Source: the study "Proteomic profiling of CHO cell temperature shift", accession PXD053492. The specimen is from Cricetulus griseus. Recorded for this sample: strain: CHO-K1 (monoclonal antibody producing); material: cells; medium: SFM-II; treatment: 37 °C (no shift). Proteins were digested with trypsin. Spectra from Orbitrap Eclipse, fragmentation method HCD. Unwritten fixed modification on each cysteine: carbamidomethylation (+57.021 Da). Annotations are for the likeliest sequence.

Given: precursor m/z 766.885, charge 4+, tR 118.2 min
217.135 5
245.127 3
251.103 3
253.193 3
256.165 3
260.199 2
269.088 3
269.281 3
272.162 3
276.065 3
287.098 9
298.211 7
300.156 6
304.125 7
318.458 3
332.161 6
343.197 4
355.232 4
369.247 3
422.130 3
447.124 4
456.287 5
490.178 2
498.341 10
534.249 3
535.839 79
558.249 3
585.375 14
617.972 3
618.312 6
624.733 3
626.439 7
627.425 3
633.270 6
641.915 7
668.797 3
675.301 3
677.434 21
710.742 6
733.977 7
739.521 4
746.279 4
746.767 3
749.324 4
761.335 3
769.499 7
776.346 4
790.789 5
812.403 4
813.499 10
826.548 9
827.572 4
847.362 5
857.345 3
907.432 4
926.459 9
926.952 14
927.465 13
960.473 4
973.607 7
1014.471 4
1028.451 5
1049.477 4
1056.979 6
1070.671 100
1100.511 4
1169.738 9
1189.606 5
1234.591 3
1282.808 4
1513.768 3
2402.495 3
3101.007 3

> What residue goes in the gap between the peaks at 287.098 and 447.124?
Gap of 160.026 observed, consistent with residue mass 160.031 for cysteine (C) with carbamidomethylation.

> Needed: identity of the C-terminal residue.
Arginine, symbol R.

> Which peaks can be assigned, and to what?
498.341 = y(4) | 626.439 = y(5) | 739.521 = y(6) | 826.548 = y(7) | 973.607 = y(8) | 1070.671 = y(9) | 535.839 = y(9)^2+ | 1169.738 = y(10) | 585.375 = y(10)^2+ | 1282.808 = y(11) | 641.915 = y(11)^2+ | 677.434 = y(12)^2+ | 733.977 = y(13)^2+ | 769.499 = y(14)^2+ | 287.098 = b(3) | 447.124 = b(4) | 926.459 = b(25)^3+ | 269.088 = b(3)-18 | 790.789 = b(14)-18^2+ | 217.135 = internal-PF-28 | 245.127 = internal-PF | 256.165 = internal-ALA | 272.162 = internal-SAL | 276.065 = internal-DC | 298.211 = internal-LAL | 332.161 = internal-PFS | 343.197 = internal-SALA | 369.247 = internal-ALAL

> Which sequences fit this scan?
DGNCTDCIKDCTSALALVPFSIKPLLR
Estimated confidence: near certain, 99%
Other contenders: -